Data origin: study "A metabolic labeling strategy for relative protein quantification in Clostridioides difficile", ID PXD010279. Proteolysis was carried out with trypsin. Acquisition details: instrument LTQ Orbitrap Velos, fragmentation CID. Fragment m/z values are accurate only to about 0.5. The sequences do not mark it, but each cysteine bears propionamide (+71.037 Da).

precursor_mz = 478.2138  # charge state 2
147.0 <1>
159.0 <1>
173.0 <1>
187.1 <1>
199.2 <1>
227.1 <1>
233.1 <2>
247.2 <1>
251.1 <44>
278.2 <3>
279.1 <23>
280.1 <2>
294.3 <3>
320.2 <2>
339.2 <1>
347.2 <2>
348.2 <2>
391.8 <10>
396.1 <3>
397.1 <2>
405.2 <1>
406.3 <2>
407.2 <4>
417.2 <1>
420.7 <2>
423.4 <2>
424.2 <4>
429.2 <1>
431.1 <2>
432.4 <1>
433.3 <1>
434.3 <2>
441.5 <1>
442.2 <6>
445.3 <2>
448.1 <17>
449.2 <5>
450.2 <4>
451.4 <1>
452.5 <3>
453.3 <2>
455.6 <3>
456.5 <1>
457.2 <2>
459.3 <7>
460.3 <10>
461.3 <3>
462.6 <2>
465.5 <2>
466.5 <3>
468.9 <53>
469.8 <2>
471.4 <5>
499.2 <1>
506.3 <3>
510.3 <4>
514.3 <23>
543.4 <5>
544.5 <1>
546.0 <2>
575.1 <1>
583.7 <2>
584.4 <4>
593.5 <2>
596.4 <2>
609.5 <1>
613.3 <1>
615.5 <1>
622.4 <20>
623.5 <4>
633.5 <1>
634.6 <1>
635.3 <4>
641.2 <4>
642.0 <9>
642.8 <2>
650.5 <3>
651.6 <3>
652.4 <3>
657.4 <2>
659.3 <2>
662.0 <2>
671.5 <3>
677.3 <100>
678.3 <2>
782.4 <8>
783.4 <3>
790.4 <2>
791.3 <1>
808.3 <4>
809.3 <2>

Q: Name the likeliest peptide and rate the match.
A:
- DYYGYFK	99%

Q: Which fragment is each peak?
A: 251.1: a2, 279.1: b2, 294.3: y2, 424.2: b3-H2O, 442.2: b3, 457.2: y3, 468.9: prec-H2O^2, 514.3: y4, 677.3: y5, 678.3: y5 13C

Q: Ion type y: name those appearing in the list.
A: y2, y3, y4 and y5.

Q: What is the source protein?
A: Protein translocase subunit SecA 2 (secA2, Q183M9), residues 655 to 661.